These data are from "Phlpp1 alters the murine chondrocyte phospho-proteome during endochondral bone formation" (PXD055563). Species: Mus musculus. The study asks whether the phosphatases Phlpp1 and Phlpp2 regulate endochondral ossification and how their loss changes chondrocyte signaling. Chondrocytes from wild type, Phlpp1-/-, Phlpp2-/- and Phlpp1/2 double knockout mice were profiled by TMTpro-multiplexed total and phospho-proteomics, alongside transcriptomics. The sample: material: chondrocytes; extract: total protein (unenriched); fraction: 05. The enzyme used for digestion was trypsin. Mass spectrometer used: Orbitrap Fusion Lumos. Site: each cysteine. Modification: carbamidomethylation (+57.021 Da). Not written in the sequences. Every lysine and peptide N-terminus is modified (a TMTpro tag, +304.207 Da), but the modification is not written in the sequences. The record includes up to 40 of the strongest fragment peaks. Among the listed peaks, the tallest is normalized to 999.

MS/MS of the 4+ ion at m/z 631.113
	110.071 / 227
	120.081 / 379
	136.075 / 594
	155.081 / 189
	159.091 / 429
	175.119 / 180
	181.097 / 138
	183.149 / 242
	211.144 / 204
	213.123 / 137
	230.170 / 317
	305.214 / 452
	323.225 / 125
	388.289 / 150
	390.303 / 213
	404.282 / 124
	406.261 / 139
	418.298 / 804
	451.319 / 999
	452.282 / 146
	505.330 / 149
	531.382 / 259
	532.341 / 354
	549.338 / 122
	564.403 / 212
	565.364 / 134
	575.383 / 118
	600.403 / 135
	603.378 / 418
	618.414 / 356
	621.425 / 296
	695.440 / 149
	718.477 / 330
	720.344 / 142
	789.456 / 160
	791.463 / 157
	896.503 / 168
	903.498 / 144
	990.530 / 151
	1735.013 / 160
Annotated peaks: 451.319: y1; 418.298: b1; 136.075: imm(Y); 305.214: whole tag; 159.091: imm(W); 603.378: b3; 532.341: b2; 718.477: y4; 621.425: y3; 183.149: internal LP-CO; 390.303: a1; 564.403: y2; 211.144: internal LP; 155.081: internal PG; 789.456: b4; 990.530: b6; 903.498: b5; 575.383: a3
Possible sequences:
* INAWNSPTLPIYEPGLK, firm
Mods: only the fixed ones; Calculated mass: 2520.4237 Da; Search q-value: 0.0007; Source protein: UDP-glucose 6-dehydrogenase (Ugdh, O70475); Organism: Mus musculus; Neutral mass: 2520.423 Da